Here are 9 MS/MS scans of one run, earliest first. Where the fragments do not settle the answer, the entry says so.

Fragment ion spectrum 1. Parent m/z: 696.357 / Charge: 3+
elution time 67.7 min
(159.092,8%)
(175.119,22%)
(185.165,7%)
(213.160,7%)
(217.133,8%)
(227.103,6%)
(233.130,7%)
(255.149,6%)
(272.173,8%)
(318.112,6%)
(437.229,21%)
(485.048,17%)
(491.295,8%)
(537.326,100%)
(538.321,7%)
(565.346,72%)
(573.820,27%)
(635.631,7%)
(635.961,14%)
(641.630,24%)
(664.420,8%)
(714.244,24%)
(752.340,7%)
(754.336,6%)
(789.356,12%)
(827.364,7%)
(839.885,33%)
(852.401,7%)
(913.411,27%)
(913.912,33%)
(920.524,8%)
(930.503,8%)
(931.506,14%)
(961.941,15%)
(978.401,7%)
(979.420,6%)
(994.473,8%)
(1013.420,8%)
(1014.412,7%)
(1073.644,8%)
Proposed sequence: WLHNMTDDPPSKVPPVPR selected as M+1 (90%)
Assigned peaks: 159.092 (immonium W), 175.119 (y1), 255.149 (y2-NH3), 272.173 (y2), 437.229 (b3), 537.326 (y10^2), 565.346 (y5), 664.420 (y6), 1013.420 (b8), 1073.644 (y10)

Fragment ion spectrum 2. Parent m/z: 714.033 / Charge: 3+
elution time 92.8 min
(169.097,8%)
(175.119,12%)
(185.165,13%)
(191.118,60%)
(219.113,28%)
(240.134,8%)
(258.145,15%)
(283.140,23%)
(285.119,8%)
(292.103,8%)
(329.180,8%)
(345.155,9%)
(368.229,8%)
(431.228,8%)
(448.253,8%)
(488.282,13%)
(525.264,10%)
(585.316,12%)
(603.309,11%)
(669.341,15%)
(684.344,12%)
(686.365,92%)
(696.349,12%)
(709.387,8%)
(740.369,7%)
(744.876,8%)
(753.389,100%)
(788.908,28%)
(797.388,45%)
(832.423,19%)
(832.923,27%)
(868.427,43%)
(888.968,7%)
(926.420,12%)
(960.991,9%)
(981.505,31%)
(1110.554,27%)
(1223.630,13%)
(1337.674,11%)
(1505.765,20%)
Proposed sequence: AFSGLSAPANLELAGHDELAR selected as M+1 (99%)
Assigned peaks: 169.097 (internal AP), 175.119 (y1), 191.118 (a2), 219.113 (b2), 240.134 (internal APA), 258.145 (internal SGL), 283.140 (internal PAN), 329.180 (internal GLSA), 345.155 (b4-H2O), 488.282 (y4), 525.264 (internal PANLE), 603.309 (y5), 669.341 (y12^2), 696.349 (y13-NH3^2), 740.369 (y6), 744.876 (y14-NH3^2), 753.389 (y14^2), 788.908 (y15^2), 797.388 (y7), 832.423 (y16^2), 832.923 (y16^2 13C), 868.427 (y8), 888.968 (y17^2), 960.991 (y19^2), 981.505 (y9), 1110.554 (y10), 1223.630 (y11), 1337.674 (y12), 1505.765 (y14)

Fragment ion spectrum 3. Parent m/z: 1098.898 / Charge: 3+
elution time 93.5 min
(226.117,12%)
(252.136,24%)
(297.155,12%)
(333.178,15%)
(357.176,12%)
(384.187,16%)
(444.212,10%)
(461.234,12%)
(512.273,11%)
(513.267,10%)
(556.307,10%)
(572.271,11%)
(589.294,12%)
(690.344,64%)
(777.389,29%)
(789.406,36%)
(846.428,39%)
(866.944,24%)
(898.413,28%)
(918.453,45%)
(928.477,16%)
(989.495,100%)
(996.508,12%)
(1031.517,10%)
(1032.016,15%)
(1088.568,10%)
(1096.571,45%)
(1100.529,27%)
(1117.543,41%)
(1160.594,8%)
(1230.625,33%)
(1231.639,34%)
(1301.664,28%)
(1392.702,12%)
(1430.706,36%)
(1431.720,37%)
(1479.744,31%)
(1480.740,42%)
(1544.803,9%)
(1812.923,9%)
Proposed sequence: AKPSATPSSTPAPGAASPATIEALQAEVTQQGEK selected as M+3 (99%)
Assigned peaks: 226.117 (internal APG), 297.155 (internal APGA), 333.178 (y3), 357.176 (internal PSAT), 384.187 (internal PGAAS), 444.212 (y4-NH3), 461.234 (y4), 512.273 (internal PATIE), 513.267 (b11^2), 556.307 (b6), 572.271 (y5-NH3), 589.294 (y5), 690.344 (y6), 789.406 (y7), 918.453 (y8), 928.477 (b10), 989.495 (y9), 1031.517 (b23^2), 1032.016 (b23^2 13C), 1096.571 (b12), 1100.529 (y10-NH3), 1117.543 (y10), 1230.625 (y11), 1231.639 (y11 13C), 1301.664 (y12), 1392.702 (b16), 1430.706 (y13), 1431.720 (y13 13C), 1479.744 (b17), 1480.740 (b17 13C), 1812.923 (y17)

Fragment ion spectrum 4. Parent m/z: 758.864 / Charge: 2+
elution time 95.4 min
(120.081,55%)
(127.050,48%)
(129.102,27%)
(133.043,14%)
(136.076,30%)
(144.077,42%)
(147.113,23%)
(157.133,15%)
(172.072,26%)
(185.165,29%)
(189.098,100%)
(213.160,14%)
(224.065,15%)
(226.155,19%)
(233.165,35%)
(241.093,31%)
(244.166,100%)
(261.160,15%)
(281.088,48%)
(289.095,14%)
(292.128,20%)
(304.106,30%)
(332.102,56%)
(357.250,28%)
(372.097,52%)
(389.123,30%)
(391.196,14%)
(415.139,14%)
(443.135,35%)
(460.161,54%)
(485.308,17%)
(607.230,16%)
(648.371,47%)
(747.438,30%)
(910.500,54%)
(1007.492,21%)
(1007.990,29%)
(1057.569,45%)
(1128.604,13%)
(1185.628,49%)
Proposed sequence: [Carbamidomethyl]-NC[Carbamidomethyl]GAFYVYQLPK (85%); else anything else (15%)
Assigned peaks: 120.081 (immonium F), 129.102 (y1-H2O), 133.043 (immonium C(cam)), 136.076 (immonium Y), 144.077 (a1), 147.113 (y1), 172.072 (b1), 226.155 (y2-H2O), 244.166 (y2), 289.095 (internal C[Carbamidomethyl]GA), 292.128 (internal YQ), 304.106 (a2), 332.102 (b2), 357.250 (y3), 372.097 (b3-NH3), 389.123 (b3), 391.196 (internal VYQ), 443.135 (b4-NH3), 460.161 (b4), 485.308 (y4), 607.230 (b5), 648.371 (y5), 747.438 (y6), 910.500 (y7), 1057.569 (y8), 1128.604 (y9), 1185.628 (y10)

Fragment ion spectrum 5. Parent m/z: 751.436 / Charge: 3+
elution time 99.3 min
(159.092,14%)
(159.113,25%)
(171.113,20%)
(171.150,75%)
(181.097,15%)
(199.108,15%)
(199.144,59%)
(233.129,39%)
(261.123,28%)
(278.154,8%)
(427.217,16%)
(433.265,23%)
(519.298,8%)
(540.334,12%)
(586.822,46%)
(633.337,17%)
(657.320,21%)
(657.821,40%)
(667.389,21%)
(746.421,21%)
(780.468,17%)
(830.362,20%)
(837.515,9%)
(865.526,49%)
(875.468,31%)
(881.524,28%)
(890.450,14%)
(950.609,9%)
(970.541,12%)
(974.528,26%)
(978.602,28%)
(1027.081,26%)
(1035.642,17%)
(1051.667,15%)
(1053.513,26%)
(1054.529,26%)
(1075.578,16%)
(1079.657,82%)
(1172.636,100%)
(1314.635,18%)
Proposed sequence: VVISRPVNLTPTVELNGLAMK selected as M+1 (99%)
Assigned peaks: 171.113 (internal GL), 171.150 (a2), 181.097 (internal TP-H2O), 199.108 (internal TP), 199.144 (b2), 261.123 (y2-NH3), 278.154 (y2), 427.217 (internal PTVE), 433.265 (b8^2), 519.298 (y5), 540.334 (b10^2), 586.822 (y11^2), 633.337 (y6), 746.421 (y7), 865.526 (b8), 875.468 (y8), 950.609 (a9), 970.541 (y18^2), 974.528 (y9), 978.602 (b9), 1027.081 (y19^2), 1051.667 (a10), 1075.578 (y10), 1079.657 (b10), 1172.636 (y11)

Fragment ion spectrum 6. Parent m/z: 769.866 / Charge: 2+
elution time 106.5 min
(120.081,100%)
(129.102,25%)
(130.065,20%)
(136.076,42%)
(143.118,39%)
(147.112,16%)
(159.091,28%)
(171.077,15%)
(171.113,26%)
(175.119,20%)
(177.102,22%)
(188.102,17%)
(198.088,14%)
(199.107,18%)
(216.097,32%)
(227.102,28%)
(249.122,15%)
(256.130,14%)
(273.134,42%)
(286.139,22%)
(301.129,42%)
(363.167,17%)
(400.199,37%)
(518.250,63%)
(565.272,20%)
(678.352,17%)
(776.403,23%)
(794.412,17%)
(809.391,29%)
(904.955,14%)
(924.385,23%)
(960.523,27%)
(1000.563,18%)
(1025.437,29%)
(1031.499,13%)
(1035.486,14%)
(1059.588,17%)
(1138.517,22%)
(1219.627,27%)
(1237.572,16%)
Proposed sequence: NWVLTGSDDMMLR selected as M+1 (80%); else anything else (20%)
Assigned peaks: 159.091 (immonium W), 175.119 (y1), 273.134 (a2), 301.129 (b2), 400.199 (b3), 924.385 (y8), 1025.437 (y9), 1138.517 (y10), 1237.572 (y11)

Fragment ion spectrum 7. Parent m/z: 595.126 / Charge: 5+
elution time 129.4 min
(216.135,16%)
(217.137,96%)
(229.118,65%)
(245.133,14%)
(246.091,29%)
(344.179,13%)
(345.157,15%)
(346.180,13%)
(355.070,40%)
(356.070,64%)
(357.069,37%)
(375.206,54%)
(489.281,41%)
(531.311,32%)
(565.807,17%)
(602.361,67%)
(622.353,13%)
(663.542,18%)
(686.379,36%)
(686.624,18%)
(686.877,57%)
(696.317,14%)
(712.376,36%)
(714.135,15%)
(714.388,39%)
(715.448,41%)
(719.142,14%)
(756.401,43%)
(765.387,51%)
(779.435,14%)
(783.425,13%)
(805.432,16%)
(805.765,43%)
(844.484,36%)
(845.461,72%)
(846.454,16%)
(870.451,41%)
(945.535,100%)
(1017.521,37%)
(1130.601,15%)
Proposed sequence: VELSKFPEEVQKDVVILFSAHSLPMK selected as M+1 (90%)
Assigned peaks: 229.118 (b2), 375.206 (y3), 565.807 (y10^2), 622.353 (y11^2), 686.379 (b6-H2O), 712.376 (y6), 756.401 (y20^3), 765.387 (b13^2), 783.425 (y7), 805.432 (y21^3), 805.765 (y21^3 13C), 870.451 (y8), 1017.521 (y9), 1130.601 (y10)

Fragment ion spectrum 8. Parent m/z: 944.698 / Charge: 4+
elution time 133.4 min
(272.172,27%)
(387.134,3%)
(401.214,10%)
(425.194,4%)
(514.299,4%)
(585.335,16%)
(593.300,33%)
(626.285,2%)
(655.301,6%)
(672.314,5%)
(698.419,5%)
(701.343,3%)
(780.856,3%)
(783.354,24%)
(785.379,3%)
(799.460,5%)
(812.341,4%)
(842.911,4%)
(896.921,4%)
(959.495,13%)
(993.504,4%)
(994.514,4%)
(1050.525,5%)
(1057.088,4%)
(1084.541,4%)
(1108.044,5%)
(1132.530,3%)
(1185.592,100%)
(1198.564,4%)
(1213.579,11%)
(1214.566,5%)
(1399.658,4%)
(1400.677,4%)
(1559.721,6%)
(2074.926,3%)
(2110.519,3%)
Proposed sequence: THWMVQPLGYWC[Carbamidomethyl]PDAGPSGFTSIPEC[Carbamidomethyl]TLALEPR selected as M+2 (99%)
Assigned peaks: 272.172 (y2), 387.134 (internal PEC[Carbamidomethyl]), 401.214 (y3), 425.194 (b3), 514.299 (y4), 585.335 (y5), 593.300 (y10^2), 655.301 (b5), 698.419 (y6), 783.354 (b6), 799.460 (y7), 959.495 (y8), 993.504 (b8), 994.514 (b8 13C), 1050.525 (b9), 1108.044 (y21^2), 1185.592 (y10), 1213.579 (b10), 1399.658 (b11)

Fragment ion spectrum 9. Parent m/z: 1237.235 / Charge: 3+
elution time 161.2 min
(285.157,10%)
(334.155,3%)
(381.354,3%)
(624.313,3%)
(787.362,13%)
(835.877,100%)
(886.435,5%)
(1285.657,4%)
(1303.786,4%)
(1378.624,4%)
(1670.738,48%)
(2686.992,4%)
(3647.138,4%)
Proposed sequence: GVQMFDPDGSIMVFWQSLPPC[Carbamidomethyl]EATEVYSQFSR selected as M+1 (60%); else anything else (40%)
Assigned peaks: 285.157 (b3), 334.155 (internal FW), 624.313 (y5), 787.362 (y6), 835.877 (y14^2), 886.435 (y7), 1670.738 (y14)

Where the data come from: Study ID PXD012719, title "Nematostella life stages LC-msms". Material from Nematostella vectensis was analysed. The proteins were cleaved with trypsin. Run on Q Exactive, fragmented with HCD.